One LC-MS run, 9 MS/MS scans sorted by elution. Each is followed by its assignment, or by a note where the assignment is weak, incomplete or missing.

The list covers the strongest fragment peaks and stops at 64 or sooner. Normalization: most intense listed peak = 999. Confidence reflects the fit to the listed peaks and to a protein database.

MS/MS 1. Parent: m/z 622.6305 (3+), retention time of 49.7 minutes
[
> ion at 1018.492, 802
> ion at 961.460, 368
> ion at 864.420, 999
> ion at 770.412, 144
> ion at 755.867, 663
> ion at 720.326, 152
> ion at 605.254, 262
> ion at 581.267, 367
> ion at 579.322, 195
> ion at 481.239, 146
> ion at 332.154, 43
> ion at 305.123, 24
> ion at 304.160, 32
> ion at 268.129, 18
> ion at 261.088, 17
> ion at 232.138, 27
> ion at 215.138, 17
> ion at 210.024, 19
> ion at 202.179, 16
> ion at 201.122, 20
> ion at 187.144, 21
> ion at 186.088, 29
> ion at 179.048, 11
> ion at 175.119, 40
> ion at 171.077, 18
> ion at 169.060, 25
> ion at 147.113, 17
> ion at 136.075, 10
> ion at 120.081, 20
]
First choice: GQP(ox)GPP(ox)GPQGPP(ox)GIGYEGR, probability 65% or something unlisted, probability 35%
Observed mass: 1864.870 Da
Explained peaks:
[
> ion at 1018.492, 802 [y10]
> ion at 961.460, 368 [y9]
> ion at 864.420, 999 [y8]
> ion at 770.412, 144 [n/a]
> ion at 755.867, 663 [y15^2]
> ion at 720.326, 152 [b8]
> ion at 605.254, 262 [n/a]
> ion at 581.267, 367 [y5]
> ion at 579.322, 195 [n/a]
> ion at 481.239, 146 [y9^2]
> ion at 332.154, 43 [n/a]
> ion at 305.123, 24 [n/a]
> ion at 304.160, 32 [n/a]
> ion at 268.129, 18 [internal-P(ox)GP]
> ion at 261.088, 17 [n/a]
> ion at 232.138, 27 [y2]
> ion at 215.138, 17 [n/a]
> ion at 210.024, 19 [n/a]
> ion at 202.179, 16 [n/a]
> ion at 201.122, 20 [n/a]
> ion at 187.144, 21 [n/a]
> ion at 186.088, 29 [b2]
> ion at 179.048, 11 [n/a]
> ion at 175.119, 40 [y1]
> ion at 171.077, 18 [internal-P(ox)G]
> ion at 169.060, 25 [b2-NH3]
> ion at 147.113, 17 [n/a]
> ion at 136.075, 10 [imm Y]
> ion at 120.081, 20 [n/a]
]

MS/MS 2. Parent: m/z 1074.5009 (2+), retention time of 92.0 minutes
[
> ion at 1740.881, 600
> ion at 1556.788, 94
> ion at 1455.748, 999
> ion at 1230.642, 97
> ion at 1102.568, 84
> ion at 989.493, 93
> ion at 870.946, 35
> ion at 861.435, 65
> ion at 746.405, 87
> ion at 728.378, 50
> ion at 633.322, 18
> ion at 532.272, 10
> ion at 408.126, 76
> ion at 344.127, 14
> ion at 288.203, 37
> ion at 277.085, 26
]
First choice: M(ox)EMPSTPQQLQN(deam)LTEDIR, probability 90% or MEM(ox)PSTPQQLQN(deam)LTEDIR, probability 10%
Formula: C88H146N24O34S2
Observed mass: 2146.987 Da
Order not shown by the fragments: M1-E2, P4-S5, P7-Q8, E15-D16, I17-R18
Explained peaks for the leading candidate:
[
> ion at 1740.881, 600 [y15]
> ion at 1556.788, 94 [y13]
> ion at 1455.748, 999 [y12]
> ion at 1230.642, 97 [y10]
> ion at 1102.568, 84 [y9]
> ion at 989.493, 93 [y8]
> ion at 870.946, 35 [y15^2]
> ion at 861.435, 65 [y7]
> ion at 746.405, 87 [y6]
> ion at 728.378, 50 [y12^2]
> ion at 633.322, 18 [y5]
> ion at 532.272, 10 [y4]
> ion at 408.126, 76 [b3]
> ion at 344.127, 14 [b3-CH4SO]
> ion at 288.203, 37 [y2]
> ion at 277.085, 26 [b2]
]

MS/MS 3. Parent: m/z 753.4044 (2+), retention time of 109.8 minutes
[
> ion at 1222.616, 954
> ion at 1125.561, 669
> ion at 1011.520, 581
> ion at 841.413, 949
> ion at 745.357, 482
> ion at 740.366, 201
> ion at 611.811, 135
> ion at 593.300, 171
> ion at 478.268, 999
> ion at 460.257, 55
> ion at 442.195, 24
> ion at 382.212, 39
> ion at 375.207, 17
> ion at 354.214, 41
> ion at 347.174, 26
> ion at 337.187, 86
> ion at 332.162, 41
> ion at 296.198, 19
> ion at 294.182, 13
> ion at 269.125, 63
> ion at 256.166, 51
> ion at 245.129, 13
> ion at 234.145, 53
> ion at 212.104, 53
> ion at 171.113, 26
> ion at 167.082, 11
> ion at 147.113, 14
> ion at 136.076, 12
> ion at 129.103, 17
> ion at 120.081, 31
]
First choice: IGLPNGLTFDPFSK, probability 99%
Formula: C71H108N16O20
Observed mass: 1504.794 Da
Order not shown by the fragments: I1-G2, G6-L7, P11-F12
Explained peaks:
[
> ion at 1222.616, 954 [y11]
> ion at 1125.561, 669 [y10]
> ion at 1011.520, 581 [y9]
> ion at 841.413, 949 [y7]
> ion at 745.357, 482 [n/a]
> ion at 740.366, 201 [y6]
> ion at 611.811, 135 [y11^2]
> ion at 593.300, 171 [y5]
> ion at 478.268, 999 [y4]
> ion at 460.257, 55 [y4-H2O]
> ion at 442.195, 24 [n/a]
> ion at 382.212, 39 [internal-GLPN]
> ion at 375.207, 17 [n/a]
> ion at 354.214, 41 [n/a]
> ion at 347.174, 26 [n/a]
> ion at 337.187, 86 [n/a]
> ion at 332.162, 41 [internal-PFS]
> ion at 296.198, 19 [n/a]
> ion at 294.182, 13 [n/a]
> ion at 269.125, 63 [internal-PNG]
> ion at 256.166, 51 [n/a]
> ion at 245.129, 13 [internal-PF]
> ion at 234.145, 53 [y2]
> ion at 212.104, 53 [internal-PN]
> ion at 171.113, 26 [b2]
> ion at 167.082, 11 [n/a]
> ion at 147.113, 14 [y1]
> ion at 136.076, 12 [n/a]
> ion at 129.103, 17 [y1-H2O]
> ion at 120.081, 31 [imm F]
]

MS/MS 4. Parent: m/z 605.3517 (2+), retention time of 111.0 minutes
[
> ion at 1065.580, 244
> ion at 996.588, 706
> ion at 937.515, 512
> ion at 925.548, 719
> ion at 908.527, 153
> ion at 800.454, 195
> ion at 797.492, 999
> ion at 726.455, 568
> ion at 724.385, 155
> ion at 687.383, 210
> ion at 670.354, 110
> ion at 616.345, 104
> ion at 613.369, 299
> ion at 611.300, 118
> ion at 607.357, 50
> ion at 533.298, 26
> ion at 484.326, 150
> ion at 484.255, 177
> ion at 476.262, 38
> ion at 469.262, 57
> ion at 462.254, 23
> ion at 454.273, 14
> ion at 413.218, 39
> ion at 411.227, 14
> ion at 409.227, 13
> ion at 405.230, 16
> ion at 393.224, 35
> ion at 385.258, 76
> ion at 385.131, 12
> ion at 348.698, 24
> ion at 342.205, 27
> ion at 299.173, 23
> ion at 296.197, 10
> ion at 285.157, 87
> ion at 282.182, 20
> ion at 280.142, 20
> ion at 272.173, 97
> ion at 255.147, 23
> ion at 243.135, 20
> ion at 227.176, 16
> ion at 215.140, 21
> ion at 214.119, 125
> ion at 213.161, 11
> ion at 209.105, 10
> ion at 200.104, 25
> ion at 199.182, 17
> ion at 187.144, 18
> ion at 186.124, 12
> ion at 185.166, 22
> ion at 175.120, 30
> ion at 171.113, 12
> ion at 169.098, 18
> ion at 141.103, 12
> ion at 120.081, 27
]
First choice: (carb)-AVAQALEVIPR, probability 85% or something unlisted, probability 15%
Formula: C53H92N16O16
Observed mass: 1208.689 Da
Order not shown by the fragments: A1-V2
Explained peaks:
[
> ion at 1065.580, 244 [n/a]
> ion at 996.588, 706 [y9]
> ion at 937.515, 512 [n/a]
> ion at 925.548, 719 [y8]
> ion at 908.527, 153 [y8-NH3]
> ion at 800.454, 195 [n/a]
> ion at 797.492, 999 [y7]
> ion at 726.455, 568 [y6]
> ion at 724.385, 155 [n/a]
> ion at 687.383, 210 [n/a]
> ion at 670.354, 110 [n/a]
> ion at 616.345, 104 [n/a]
> ion at 613.369, 299 [y5]
> ion at 611.300, 118 [n/a]
> ion at 607.357, 50 [n/a]
> ion at 533.298, 26 [n/a]
> ion at 484.326, 150 [y4]
> ion at 484.255, 177 [b5]
> ion at 476.262, 38 [n/a]
> ion at 469.262, 57 [n/a]
> ion at 462.254, 23 [n/a]
> ion at 454.273, 14 [y8-H2O^2]
> ion at 413.218, 39 [b4]
> ion at 411.227, 14 [n/a]
> ion at 409.227, 13 [n/a]
> ion at 405.230, 16 [n/a]
> ion at 393.224, 35 [n/a]
> ion at 385.258, 76 [y3]
> ion at 385.131, 12 [n/a]
> ion at 348.698, 24 [n/a]
> ion at 342.205, 27 [internal-LEV]
> ion at 299.173, 23 [internal-VAQ]
> ion at 296.197, 10 [n/a]
> ion at 285.157, 87 [b3]
> ion at 282.182, 20 [n/a]
> ion at 280.142, 20 [n/a]
> ion at 272.173, 97 [y2]
> ion at 255.147, 23 [y2-NH3]
> ion at 243.135, 20 [internal-LE]
> ion at 227.176, 16 [n/a]
> ion at 215.140, 21 [internal-LE-CO]
> ion at 214.119, 125 [b2]
> ion at 213.161, 11 [internal-VI]
> ion at 209.105, 10 [n/a]
> ion at 200.104, 25 [internal-AQ]
> ion at 199.182, 17 [n/a]
> ion at 187.144, 18 [n/a]
> ion at 186.124, 12 [a2]
> ion at 185.166, 22 [internal-VI-CO]
> ion at 175.120, 30 [y1]
> ion at 171.113, 12 [internal-VA]
> ion at 169.098, 18 [n/a]
> ion at 141.103, 12 [n/a]
> ion at 120.081, 27 [n/a]
]

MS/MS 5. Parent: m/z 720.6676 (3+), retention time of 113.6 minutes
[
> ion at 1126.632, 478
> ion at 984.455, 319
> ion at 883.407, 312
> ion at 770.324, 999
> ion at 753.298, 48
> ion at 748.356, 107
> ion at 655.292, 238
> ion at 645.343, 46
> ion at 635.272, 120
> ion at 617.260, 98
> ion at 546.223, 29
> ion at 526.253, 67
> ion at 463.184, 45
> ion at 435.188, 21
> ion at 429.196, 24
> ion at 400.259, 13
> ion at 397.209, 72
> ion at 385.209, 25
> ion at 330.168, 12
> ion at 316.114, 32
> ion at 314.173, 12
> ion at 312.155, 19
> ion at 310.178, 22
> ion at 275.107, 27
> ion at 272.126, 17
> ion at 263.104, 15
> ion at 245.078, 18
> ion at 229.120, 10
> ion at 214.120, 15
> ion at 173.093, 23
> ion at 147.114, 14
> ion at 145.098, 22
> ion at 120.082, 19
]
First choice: TAFDEAIAELDTLN(deam)EESYK, probability 98%
Formula: C94H142N20O38
Observed mass: 2158.981 Da
Order not shown by the fragments: T1-A2, F3-D4, E5-A6, A8-D11
Explained peaks:
[
> ion at 1126.632, 478 [n/a]
> ion at 984.455, 319 [y8]
> ion at 883.407, 312 [y7]
> ion at 770.324, 999 [y6]
> ion at 753.298, 48 [y6-NH3]
> ion at 748.356, 107 [b7]
> ion at 655.292, 238 [y5]
> ion at 645.343, 46 [n/a]
> ion at 635.272, 120 [b6]
> ion at 617.260, 98 [b6-H2O]
> ion at 546.223, 29 [b5-H2O]
> ion at 526.253, 67 [y4]
> ion at 463.184, 45 [internal-AFDE]
> ion at 435.188, 21 [b4]
> ion at 429.196, 24 [n/a]
> ion at 400.259, 13 [n/a]
> ion at 397.209, 72 [y3]
> ion at 385.209, 25 [internal-EAIA]
> ion at 330.168, 12 [internal-LDT]
> ion at 316.114, 32 [internal-DEA]
> ion at 314.173, 12 [internal-EAI]
> ion at 312.155, 19 [internal-LDT-H2O]
> ion at 310.178, 22 [y2]
> ion at 275.107, 27 [n/a]
> ion at 272.126, 17 [n/a]
> ion at 263.104, 15 [internal-FD]
> ion at 245.078, 18 [internal-DE]
> ion at 229.120, 10 [internal-LD]
> ion at 214.120, 15 [n/a]
> ion at 173.093, 23 [b2]
> ion at 147.114, 14 [y1]
> ion at 145.098, 22 [a2]
> ion at 120.082, 19 [imm F]
]

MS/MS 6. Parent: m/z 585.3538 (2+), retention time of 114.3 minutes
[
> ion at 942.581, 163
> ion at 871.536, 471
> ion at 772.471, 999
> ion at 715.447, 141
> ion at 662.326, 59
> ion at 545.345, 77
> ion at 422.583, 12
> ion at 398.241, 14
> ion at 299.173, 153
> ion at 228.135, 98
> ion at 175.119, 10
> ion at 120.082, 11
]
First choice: (carb)-ALAVGGLGSIIR, probability 85% or something unlisted, probability 15%
Formula: C51H92N16O15
Observed mass: 1168.693 Da
Order not shown by the fragments: A1-L2, G6-L7, G8-I11
Explained peaks:
[
> ion at 942.581, 163 [y10]
> ion at 871.536, 471 [y9]
> ion at 772.471, 999 [y8]
> ion at 715.447, 141 [y7]
> ion at 662.326, 59 [n/a]
> ion at 545.345, 77 [y5]
> ion at 422.583, 12 [n/a]
> ion at 398.241, 14 [b4]
> ion at 299.173, 153 [b3]
> ion at 228.135, 98 [b2]
> ion at 175.119, 10 [y1]
> ion at 120.082, 11 [n/a]
]

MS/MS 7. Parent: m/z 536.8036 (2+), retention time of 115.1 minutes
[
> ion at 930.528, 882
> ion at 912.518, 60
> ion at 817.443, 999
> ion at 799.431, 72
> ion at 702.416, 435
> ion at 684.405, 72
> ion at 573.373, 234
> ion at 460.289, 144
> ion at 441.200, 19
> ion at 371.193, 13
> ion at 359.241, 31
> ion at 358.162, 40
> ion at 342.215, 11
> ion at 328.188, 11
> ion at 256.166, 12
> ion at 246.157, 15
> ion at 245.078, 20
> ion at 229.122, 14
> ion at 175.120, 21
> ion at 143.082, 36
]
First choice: (carb)-VLDELTLAR, probability 85% or something unlisted, probability 15%
Formula: C46H81N13O16
Observed mass: 1071.593 Da
Order not shown by the fragments: none
Explained peaks:
[
> ion at 930.528, 882 [y8]
> ion at 912.518, 60 [y8-H2O]
> ion at 817.443, 999 [y7]
> ion at 799.431, 72 [y7-H2O]
> ion at 702.416, 435 [y6]
> ion at 684.405, 72 [y6-H2O]
> ion at 573.373, 234 [y5]
> ion at 460.289, 144 [y4]
> ion at 441.200, 19 [n/a]
> ion at 371.193, 13 [b3]
> ion at 359.241, 31 [y3]
> ion at 358.162, 40 [internal-LDE]
> ion at 342.215, 11 [y3-NH3]
> ion at 328.188, 11 [n/a]
> ion at 256.166, 12 [b2]
> ion at 246.157, 15 [y2]
> ion at 245.078, 20 [internal-DE]
> ion at 229.122, 14 [n/a]
> ion at 175.120, 21 [y1]
> ion at 143.082, 36 [b1]
]

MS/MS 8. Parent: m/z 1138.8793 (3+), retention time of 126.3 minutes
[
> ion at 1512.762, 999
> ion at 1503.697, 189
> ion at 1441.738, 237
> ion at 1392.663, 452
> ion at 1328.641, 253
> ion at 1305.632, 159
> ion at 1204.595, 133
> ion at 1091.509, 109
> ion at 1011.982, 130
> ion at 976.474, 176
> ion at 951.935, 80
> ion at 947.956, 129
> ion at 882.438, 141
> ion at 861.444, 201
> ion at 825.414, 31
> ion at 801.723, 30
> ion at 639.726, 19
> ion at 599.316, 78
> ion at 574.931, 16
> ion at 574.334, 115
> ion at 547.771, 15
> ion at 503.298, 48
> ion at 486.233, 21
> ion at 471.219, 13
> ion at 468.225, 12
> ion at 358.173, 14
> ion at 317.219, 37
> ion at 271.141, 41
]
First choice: (carb)-NLSQILSDREEIAHNMQSTLDDATDAWGIK, probability 90%
Formula: C143H228N42O53S
Observed mass: 3413.616 Da
Order not shown by the fragments: N1-L2, L6-E11, A23-D25, G28-K30
Explained peaks:
[
> ion at 1512.762, 999 [b13]
> ion at 1503.697, 189 [y14-NH3]
> ion at 1441.738, 237 [b12]
> ion at 1392.663, 452 [y13]
> ion at 1328.641, 253 [b11]
> ion at 1305.632, 159 [y12]
> ion at 1204.595, 133 [y11]
> ion at 1091.509, 109 [y10]
> ion at 1011.982, 130 [b17^2]
> ion at 976.474, 176 [y9]
> ion at 951.935, 80 [y17^2]
> ion at 947.956, 129 [b16^2]
> ion at 882.438, 141 [b15^2]
> ion at 861.444, 201 [y8]
> ion at 825.414, 31 [b14^2]
> ion at 801.723, 30 [n/a]
> ion at 639.726, 19 [n/a]
> ion at 599.316, 78 [b5]
> ion at 574.931, 16 [n/a]
> ion at 574.334, 115 [y5]
> ion at 547.771, 15 [n/a]
> ion at 503.298, 48 [y4]
> ion at 486.233, 21 [b4]
> ion at 471.219, 13 [n/a]
> ion at 468.225, 12 [b4-H2O]
> ion at 358.173, 14 [b3]
> ion at 317.219, 37 [y3]
> ion at 271.141, 41 [b2]
]

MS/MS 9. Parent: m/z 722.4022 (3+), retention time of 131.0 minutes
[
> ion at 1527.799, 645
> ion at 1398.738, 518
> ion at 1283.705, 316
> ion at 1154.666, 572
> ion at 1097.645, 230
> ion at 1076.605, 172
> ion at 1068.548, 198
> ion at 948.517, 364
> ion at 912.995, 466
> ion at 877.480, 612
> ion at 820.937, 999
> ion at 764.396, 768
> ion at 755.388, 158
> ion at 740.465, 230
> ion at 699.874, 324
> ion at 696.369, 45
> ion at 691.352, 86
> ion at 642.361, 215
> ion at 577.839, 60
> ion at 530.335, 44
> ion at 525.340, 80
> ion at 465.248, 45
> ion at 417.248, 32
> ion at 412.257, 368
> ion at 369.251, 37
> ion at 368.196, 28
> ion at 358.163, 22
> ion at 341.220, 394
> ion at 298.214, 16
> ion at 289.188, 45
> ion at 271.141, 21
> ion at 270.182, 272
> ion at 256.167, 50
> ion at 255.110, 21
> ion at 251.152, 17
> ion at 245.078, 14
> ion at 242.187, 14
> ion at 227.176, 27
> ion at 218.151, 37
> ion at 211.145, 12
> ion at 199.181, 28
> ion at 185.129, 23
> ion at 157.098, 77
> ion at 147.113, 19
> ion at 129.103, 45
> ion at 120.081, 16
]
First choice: (carb)-LLAALLEDEGGSGRPLLQAAK, probability 75% or something unlisted, probability 25%
Observed mass: 2164.185 Da
Explained peaks:
[
> ion at 1527.799, 645 [n/a]
> ion at 1398.738, 518 [y14]
> ion at 1283.705, 316 [y13]
> ion at 1154.666, 572 [y12]
> ion at 1097.645, 230 [y11]
> ion at 1076.605, 172 [n/a]
> ion at 1068.548, 198 [n/a]
> ion at 948.517, 364 [y19^2]
> ion at 912.995, 466 [y18^2]
> ion at 877.480, 612 [y17^2]
> ion at 820.937, 999 [y16^2]
> ion at 764.396, 768 [y15^2]
> ion at 755.388, 158 [y15-H2O^2]
> ion at 740.465, 230 [y7]
> ion at 699.874, 324 [y14^2]
> ion at 696.369, 45 [n/a]
> ion at 691.352, 86 [y14-NH3^2]
> ion at 642.361, 215 [y13^2]
> ion at 577.839, 60 [y12^2]
> ion at 530.335, 44 [y5]
> ion at 525.340, 80 [b5]
> ion at 465.248, 45 [n/a]
> ion at 417.248, 32 [y4]
> ion at 412.257, 368 [b4]
> ion at 369.251, 37 [internal-LAAL]
> ion at 368.196, 28 [n/a]
> ion at 358.163, 22 [internal-LED]
> ion at 341.220, 394 [b3]
> ion at 298.214, 16 [internal-ALL]
> ion at 289.188, 45 [y3]
> ion at 271.141, 21 [internal-QAA]
> ion at 270.182, 272 [b2]
> ion at 256.167, 50 [internal-LAA]
> ion at 255.110, 21 [n/a]
> ion at 251.152, 17 [n/a]
> ion at 245.078, 14 [internal-ED]
> ion at 242.187, 14 [a2]
> ion at 227.176, 27 [internal-LL]
> ion at 218.151, 37 [y2]
> ion at 211.145, 12 [internal-PL]
> ion at 199.181, 28 [internal-LL-CO]
> ion at 185.129, 23 [internal-LA]
> ion at 157.098, 77 [b1]
> ion at 147.113, 19 [y1]
> ion at 129.103, 45 [a1]
> ion at 120.081, 16 [n/a]
]

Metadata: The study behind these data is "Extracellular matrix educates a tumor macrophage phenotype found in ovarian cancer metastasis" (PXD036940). The specimen is from Homo sapiens. Sample details: clinical group: ovarian cancer metastasis; extract: ECM enrichment, urea solubilization, trypsin digest. Proteolysis was carried out with trypsin. Tandem mass spectra were obtained on Q Exactive.